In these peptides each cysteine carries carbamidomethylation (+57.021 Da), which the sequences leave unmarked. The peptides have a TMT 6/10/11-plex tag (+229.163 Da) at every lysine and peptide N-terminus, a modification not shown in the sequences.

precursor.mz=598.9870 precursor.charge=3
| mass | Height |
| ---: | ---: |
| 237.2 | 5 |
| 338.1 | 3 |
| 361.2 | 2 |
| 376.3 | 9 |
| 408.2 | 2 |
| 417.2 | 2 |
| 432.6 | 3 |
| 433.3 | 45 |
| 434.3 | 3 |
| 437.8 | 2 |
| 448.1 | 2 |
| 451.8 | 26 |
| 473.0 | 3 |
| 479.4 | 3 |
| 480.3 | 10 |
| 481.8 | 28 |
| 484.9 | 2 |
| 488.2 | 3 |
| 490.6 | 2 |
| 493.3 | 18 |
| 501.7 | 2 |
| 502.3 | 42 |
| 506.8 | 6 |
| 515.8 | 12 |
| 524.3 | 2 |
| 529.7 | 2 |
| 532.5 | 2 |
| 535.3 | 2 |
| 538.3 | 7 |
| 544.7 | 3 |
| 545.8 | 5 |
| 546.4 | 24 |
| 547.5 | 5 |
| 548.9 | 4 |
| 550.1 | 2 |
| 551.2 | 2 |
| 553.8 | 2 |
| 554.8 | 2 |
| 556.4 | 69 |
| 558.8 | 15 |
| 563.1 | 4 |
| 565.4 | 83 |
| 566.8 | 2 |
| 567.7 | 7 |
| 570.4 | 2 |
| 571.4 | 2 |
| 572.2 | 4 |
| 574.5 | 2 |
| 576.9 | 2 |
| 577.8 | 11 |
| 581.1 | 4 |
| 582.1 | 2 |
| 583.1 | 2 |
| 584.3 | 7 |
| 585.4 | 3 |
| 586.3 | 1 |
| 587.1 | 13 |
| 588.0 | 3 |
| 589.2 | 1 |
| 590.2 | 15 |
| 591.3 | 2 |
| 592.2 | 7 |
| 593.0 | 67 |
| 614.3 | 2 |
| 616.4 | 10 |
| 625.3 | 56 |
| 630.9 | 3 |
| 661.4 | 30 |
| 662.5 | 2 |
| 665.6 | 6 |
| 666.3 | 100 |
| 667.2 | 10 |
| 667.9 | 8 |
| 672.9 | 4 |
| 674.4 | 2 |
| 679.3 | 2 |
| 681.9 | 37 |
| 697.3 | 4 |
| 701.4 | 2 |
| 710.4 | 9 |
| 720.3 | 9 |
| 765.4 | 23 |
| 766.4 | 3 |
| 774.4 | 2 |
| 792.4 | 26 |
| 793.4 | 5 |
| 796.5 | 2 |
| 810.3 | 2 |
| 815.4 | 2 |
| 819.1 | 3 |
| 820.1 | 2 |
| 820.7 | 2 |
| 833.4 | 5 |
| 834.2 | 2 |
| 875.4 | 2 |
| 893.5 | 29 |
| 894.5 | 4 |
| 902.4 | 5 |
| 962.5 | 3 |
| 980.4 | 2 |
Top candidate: SFSDVHTMDLGK (prob. 99%)
Formula: C73[13C]8H129N17[15N]2O24S | Theoretical neutral mass: 1793.9388 Da | Backbone bonds with an ion: 8 of 11 | Species: Homo sapiens | Order not fixed by the main ion series: S1-D4
Ion assignments: b4 or y10 2+ (666.3), y8 2+ (565.4), y8-H2O 2+ (556.4), precursor-H2O 3+ (593.0), b9 2+ (625.3), y2 (433.3), b7 2+ (502.3), b10 2+ (681.9), y4 (661.4), y6 (893.5), b6 2+ (451.8), y5 (792.4), y3 (546.4), b5 (765.4), b7-H2O 2+ (493.3), b8-H2O 2+ (558.8), y7 2+ (515.8), b9-H2O 2+ (616.4), y1 (376.3), b11 2+ (710.4), y3 isotope (547.5), b6 (902.4), y5 isotope (793.4), y6 isotope (894.5), y2 isotope (434.3), b5 isotope (766.4), y4 isotope (662.5)

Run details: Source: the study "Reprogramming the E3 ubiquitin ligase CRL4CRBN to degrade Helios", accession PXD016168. The material is from Homo sapiens. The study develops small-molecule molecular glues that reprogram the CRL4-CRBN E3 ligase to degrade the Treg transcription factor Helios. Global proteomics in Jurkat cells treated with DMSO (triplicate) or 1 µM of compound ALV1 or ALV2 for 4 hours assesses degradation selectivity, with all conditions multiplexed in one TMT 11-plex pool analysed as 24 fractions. Conditions of this sample: run type: fraction series; strain: Jurkat; material: cells; health: T-cell acute lymphoblastic leukemia cell line; time: 4 hours; tmt channels: vehicle (DMSO) x3, ALV1 1 µM, ALV2 1 µM; fraction: 1. Enzymatic digestion was performed using trypsin. The fragmentation method was CID, and the measurements were made on Orbitrap Fusion Lumos. The fragment scans are low resolution (about ±0.5 m/z).